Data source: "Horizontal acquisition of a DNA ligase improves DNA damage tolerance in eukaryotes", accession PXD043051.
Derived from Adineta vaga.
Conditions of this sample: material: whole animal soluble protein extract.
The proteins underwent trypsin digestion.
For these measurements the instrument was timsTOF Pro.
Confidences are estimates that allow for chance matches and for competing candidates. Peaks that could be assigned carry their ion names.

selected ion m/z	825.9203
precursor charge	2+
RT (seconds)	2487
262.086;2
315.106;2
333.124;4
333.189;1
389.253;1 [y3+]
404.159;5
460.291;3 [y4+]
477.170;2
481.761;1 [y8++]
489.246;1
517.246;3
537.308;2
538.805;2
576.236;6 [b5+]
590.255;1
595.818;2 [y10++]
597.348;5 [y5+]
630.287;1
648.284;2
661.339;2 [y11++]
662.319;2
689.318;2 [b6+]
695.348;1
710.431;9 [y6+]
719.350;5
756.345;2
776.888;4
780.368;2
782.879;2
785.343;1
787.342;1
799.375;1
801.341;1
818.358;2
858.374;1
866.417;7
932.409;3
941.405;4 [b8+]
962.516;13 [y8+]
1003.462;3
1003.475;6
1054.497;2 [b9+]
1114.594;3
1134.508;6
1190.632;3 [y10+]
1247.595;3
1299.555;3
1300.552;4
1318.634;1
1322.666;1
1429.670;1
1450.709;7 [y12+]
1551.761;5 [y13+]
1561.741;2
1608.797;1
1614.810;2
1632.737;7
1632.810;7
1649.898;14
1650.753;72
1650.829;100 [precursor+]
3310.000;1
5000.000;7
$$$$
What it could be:
1) VTEMDIHDLHATIR	99%
Modified residues: none | Elemental formula: C70H115N21O23S | Calculated mass: 1649.8195 Da | Precursor error: +3.9 ppm | Intensity explained: 44% | Cleavages seen: 10 of 13 | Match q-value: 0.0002 | Precursor neutral mass: 1649.826 Da
Likely co-fragmented peptide: C[+57.0215]TAAIMHFGNSQWK, 2+, precursor 825.88. Ions: b2+ = 262.086, b3+ = 333.124, b4+ = 404.159, b5+ = 517.246, b6+ = 648.284, y6+ = 719.350, b7+ = 785.343, y7+ = 866.417, b8+ = 932.409, y8+ = 1003.475, y10+ = 1247.595, y11+ = 1318.634